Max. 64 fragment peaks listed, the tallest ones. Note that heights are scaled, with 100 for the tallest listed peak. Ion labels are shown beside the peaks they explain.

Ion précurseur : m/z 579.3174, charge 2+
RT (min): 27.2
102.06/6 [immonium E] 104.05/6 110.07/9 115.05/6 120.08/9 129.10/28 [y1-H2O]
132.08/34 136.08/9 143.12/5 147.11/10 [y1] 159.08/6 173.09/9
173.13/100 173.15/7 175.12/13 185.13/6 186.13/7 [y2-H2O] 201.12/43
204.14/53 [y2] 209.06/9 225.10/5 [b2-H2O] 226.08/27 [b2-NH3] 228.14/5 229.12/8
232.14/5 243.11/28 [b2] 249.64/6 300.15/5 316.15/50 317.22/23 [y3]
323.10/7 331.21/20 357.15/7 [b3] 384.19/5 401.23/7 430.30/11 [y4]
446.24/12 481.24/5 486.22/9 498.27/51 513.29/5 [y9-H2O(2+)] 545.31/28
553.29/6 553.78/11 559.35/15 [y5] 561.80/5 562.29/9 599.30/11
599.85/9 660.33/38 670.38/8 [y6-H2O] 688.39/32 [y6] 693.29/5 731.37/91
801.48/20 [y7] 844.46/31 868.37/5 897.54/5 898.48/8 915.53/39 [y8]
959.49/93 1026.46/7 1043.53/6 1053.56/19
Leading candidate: NQNLEELIGK (99%)
Modified residues: none | Formula: C49H84N14O18 | Monoisotopic mass: 1156.6088 Da | Share of listed intensity explained: 28% | Cleavages seen: 8 of 9 | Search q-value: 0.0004 | Source protein: Transcriptional regulator containing PAS, AAA-type ATPase, and DNA-binding Fis domains (SAMN02745219_03001, A0A1M6KYL2) | Neutral mass: 1156.620 Da | Termini: one end was not made by the enzyme | Residues whose order the peaks leave open: N1-Q2

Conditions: Sample source (organism): Desulfofundulus sp. TPOSR. For digestion, trypsin was used. Acquisition details: instrument Orbitrap Exploris 480, fragmentation HCD.